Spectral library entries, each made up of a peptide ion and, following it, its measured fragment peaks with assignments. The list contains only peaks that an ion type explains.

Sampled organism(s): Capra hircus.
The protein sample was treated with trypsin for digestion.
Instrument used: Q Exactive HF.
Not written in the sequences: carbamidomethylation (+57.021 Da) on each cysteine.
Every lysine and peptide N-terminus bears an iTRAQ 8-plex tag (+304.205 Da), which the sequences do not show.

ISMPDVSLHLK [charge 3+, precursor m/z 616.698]
Masse 104.054, Int. 2 "M immonium"
Masse 110.071, Int. 100 "H immonium"
Masse 213.088, Int. 7 "int. PD"
Masse 223.157, Int. 4 "int. LH-CO"
Masse 251.150, Int. 3 "int. LH"
Masse 305.210, Int. 7 "whole tag"
Masse 351.234, Int. 7 "y3^2"
Masse 418.295, Int. 10 "b1"
Masse 451.316, Int. 24 "y1"
Masse 487.318, Int. 4 "b2-H2O"
Masse 505.323, Int. 5 "b2"
Masse 564.398, Int. 16 "y2"
Masse 608.367, Int. 4 "a3"
Masse 618.358, Int. 5 "b3-H2O"
Masse 636.374, Int. 9 "b3"
Masse 701.453, Int. 4 "y3"
Masse 848.454, Int. 8 "b5"
P(correct): 0.99

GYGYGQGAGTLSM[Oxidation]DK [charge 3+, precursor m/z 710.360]
Masse 101.071, Int. 20 "Q immonium"
Masse 129.066, Int. 17 "int. GA"
Masse 136.076, Int. 84 "Y immonium"
Masse 158.092, Int. 8 "int. GQ-CO"
Masse 186.087, Int. 29 "int. GQ"
Masse 193.098, Int. 8 "int. YG-CO"
Masse 221.092, Int. 8 "int. YG"
Masse 243.109, Int. 11 "int. GQG"
Masse 305.210, Int. 19 "whole tag"
Masse 362.230, Int. 34 "b1"
Masse 451.314, Int. 71 "y1"
Masse 497.295, Int. 23 "a2"
Masse 525.293, Int. 51 "b2"
Masse 566.339, Int. 59 "y2"
Masse 582.315, Int. 100 "b3"
Masse 649.376, Int. 19 "y3-CH4SO"
Masse 713.378, Int. 12 "y3"
Masse 717.383, Int. 36 "a4"
Masse 736.408, Int. 52 "y4-CH4SO"
Masse 745.379, Int. 71 "b4"
Masse 800.409, Int. 33 "y4"
Masse 802.402, Int. 42 "b5"
Masse 849.497, Int. 12 "y5-CH4SO"
Masse 902.463, Int. 9 "a6"
Masse 913.489, Int. 9 "y5"
Masse 930.457, Int. 41 "b6"
Masse 970.454, Int. 9 "b7-NH3"
Masse 987.482, Int. 39 "b7"
Masse 1030.513, Int. 10 "a8"
Masse 1058.526, Int. 18 "b8"
Masse 1198.576, Int. 14 "b10-H2O"
P(correct): 0.99

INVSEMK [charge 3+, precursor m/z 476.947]
Masse 102.055, Int. 18 "E immonium"
Masse 104.053, Int. 25 "M immonium"
Masse 186.124, Int. 6 "int. NV-CO"
Masse 189.087, Int. 9 "int. SE-CO"
Masse 199.071, Int. 5 "int. SE-H2O"
Masse 214.119, Int. 3 "int. NV"
Masse 217.082, Int. 9 "int. SE"
Masse 305.208, Int. 26 "whole tag"
Masse 390.297, Int. 6 "a1"
Masse 418.293, Int. 56 "b1"
Masse 451.314, Int. 47 "y1"
Masse 504.340, Int. 9 "a2"
Masse 532.336, Int. 100 "b2"
Masse 582.354, Int. 23 "y2"
Masse 603.408, Int. 7 "a3"
Masse 631.404, Int. 13 "b3"
Masse 693.391, Int. 4 "y3-H2O"
Masse 700.426, Int. 10 "b4-H2O"
Masse 711.395, Int. 5 "y3"
Masse 718.438, Int. 5 "b4"
Masse 798.428, Int. 7 "y4"
Masse 829.470, Int. 2 "b5-H2O"
Masse 847.482, Int. 4 "b5"
P(correct): 0.99

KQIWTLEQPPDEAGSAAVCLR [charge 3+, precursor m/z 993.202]
Masse 101.071, Int. 11 "Q immonium"
Masse 159.091, Int. 9 "W immonium"
Masse 175.119, Int. 29 "y1"
Masse 213.086, Int. 22 "int. PD"
Masse 305.210, Int. 19 "whole tag"
Masse 310.139, Int. 16 "int. PPD"
Masse 342.131, Int. 23 "int. PDE"
Masse 369.255, Int. 26 "b1^2"
Masse 413.167, Int. 10 "int. PDEA"
Masse 431.208, Int. 10 "y3-NH3"
Masse 433.285, Int. 100 "b2^2"
Masse 439.179, Int. 17 "int. PPDE"
Masse 448.234, Int. 9 "y3"
Masse 489.827, Int. 72 "b3^2"
Masse 582.867, Int. 42 "b4^2"
Masse 618.340, Int. 12 "y5"
Masse 623.299, Int. 10 "y12^2"
Masse 624.387, Int. 65 "b5-H2O^2"
Masse 633.390, Int. 57 "b5^2"
Masse 671.824, Int. 64 "y13^2"
Masse 680.925, Int. 19 "b6-H2O^2"
Masse 689.378, Int. 14 "y6"
Masse 689.933, Int. 23 "b6^2"
Masse 709.509, Int. 9 "a1"
Masse 737.505, Int. 35 "b1"
Masse 754.451, Int. 27 "b7^2"
Masse 776.409, Int. 16 "y7"
Masse 818.485, Int. 12 "b8^2"
Masse 833.426, Int. 47 "y8"
Masse 865.563, Int. 30 "b2"
Masse 904.464, Int. 50 "y9"
Masse 978.660, Int. 23 "b3"
Masse 1015.502, Int. 11 "y10-H2O"
Masse 1033.509, Int. 55 "y10"
Masse 1148.533, Int. 33 "y11"
Masse 1245.589, Int. 64 "y12"
Masse 1342.645, Int. 83 "y13"
Masse 1453.681, Int. 11 "y14-NH3"
Masse 1507.906, Int. 10 "b7"
P(correct): 0.99

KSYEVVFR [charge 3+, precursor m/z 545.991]
Masse 102.055, Int. 24 "E immonium"
Masse 112.087, Int. 15 "R-NH3 immonium"
Masse 136.076, Int. 37 "Y immonium"
Masse 158.093, Int. 24 "y1-NH3"
Masse 175.119, Int. 100 "y1"
Masse 305.162, Int. 29 "y2-NH3"
Masse 305.210, Int. 42 "whole tag"
Masse 322.187, Int. 18 "y2"
Masse 369.257, Int. 32 "b1^2"
Masse 380.147, Int. 23 "int. SYE"
Masse 412.774, Int. 14 "b2^2"
Masse 421.254, Int. 17 "y3"
Masse 479.213, Int. 10 "int. SYEV"
Masse 494.305, Int. 18 "b3^2"
Masse 520.326, Int. 38 "y4"
Masse 558.827, Int. 84 "b4^2"
Masse 608.363, Int. 20 "b5^2"
Masse 649.364, Int. 21 "y5"
Masse 812.437, Int. 33 "y6"
Masse 899.464, Int. 76 "y7"
P(correct): 0.99